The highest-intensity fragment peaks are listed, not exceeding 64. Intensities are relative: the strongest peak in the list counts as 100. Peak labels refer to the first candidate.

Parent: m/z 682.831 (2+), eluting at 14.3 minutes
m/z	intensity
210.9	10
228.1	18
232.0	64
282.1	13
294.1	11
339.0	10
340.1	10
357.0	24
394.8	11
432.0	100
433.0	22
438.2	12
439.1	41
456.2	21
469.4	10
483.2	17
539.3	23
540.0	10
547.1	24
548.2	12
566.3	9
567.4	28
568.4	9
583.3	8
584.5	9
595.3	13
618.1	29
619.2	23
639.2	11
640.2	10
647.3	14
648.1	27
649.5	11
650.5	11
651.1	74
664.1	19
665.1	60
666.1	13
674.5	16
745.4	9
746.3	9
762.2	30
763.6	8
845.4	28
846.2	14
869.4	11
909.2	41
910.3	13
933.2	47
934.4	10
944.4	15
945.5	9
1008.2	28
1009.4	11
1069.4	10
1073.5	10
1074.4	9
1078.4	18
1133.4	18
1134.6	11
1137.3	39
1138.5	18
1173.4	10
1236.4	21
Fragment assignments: 232.0 [y2], 432.0 [y4], 547.1 [y5], 648.1 [y6], 762.2 [y7], 909.2 [y8], 1008.2 [y9], 1137.3 [y10], 1236.4 [y11], 228.1 [b2], 357.0 [b3], 456.2 [b4], 933.2 [b8], 1133.4 [b10], 210.9 [b2-NH3], 339.0 [b3-H2O], 340.1 [b3-NH3], 439.1 [b4-NH3], 1173.4 [b11-NH3], 433.0 [y4 isotope], 548.2 [y5 isotope], 910.3 [y8 isotope], 934.4 [b8 isotope], 1009.4 [y9 isotope], 1134.6 [b10 isotope]
Rank 1: KVEVM(ox)NTDAEGR - secure
Modifications: oxidation on M5 | Calculated monoisotopic mass: 1363.6402 Da | Share of listed intensity explained: 51% | Species: Escherichia coli | Observed mass: 1363.647 Da | Stretches of unproven order: A9-E10, G11-R12

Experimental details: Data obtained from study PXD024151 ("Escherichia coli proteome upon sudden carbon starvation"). The sample was taken from Escherichia coli. Conditions of this sample: material: cells. The digesting enzyme was trypsin. How were the spectra acquired? On LTQ Orbitrap Elite, using CID. Fragment m/z values are accurate only to about 0.5.